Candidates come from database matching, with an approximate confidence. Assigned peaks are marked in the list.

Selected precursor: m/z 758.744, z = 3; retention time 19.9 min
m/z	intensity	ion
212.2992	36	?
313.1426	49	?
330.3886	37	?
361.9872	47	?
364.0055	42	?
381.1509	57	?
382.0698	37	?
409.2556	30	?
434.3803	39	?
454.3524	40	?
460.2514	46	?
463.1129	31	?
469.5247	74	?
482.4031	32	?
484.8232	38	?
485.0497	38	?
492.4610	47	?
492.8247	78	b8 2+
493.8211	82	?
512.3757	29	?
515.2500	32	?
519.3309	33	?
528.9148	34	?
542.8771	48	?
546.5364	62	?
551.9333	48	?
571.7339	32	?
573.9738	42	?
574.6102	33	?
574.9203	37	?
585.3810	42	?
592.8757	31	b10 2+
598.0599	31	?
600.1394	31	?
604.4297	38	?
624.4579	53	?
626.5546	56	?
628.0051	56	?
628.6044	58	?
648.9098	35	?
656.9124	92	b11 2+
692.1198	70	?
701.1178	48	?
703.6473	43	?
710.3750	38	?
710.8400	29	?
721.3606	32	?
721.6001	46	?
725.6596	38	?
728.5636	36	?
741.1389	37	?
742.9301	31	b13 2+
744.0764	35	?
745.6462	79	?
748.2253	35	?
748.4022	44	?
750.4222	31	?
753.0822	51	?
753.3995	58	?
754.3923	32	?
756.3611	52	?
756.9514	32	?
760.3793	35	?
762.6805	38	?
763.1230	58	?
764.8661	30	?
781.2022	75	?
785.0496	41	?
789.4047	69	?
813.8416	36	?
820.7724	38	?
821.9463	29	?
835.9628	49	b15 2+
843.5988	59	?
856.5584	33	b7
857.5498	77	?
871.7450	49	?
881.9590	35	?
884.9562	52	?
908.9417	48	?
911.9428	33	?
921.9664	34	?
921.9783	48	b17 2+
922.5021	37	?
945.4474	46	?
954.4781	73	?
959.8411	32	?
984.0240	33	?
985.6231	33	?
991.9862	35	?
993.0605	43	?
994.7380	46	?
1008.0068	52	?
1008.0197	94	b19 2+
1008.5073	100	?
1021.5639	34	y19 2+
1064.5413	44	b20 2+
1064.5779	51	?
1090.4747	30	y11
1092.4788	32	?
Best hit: TMLLRIKKSIQGDGEGDGDLK (prob. 90%)
Elemental formula: C96H168N28O33S
Monoisotopic mass: 2273.2049 Da
Explained intensity: 12%
Bond coverage: 10 of 20
From protein: Beta-soluble NSF attachment protein (Napb, P28663)
Location: 278-298
Organism: Mus musculus
Residues the ladder does not order: T1-M2, L3-K7, S9-I10, G12-D13, G14-E15, G16-D17, G18-D19

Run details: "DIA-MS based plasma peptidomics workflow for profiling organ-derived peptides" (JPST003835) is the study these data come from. The sample was prepared from Mus musculus. Conditions of this sample: material: cerebellum; extract: endogenous peptide extract. Peptides analyzed as is, no protease digest. Mass spectrometer used: timsTOF HT.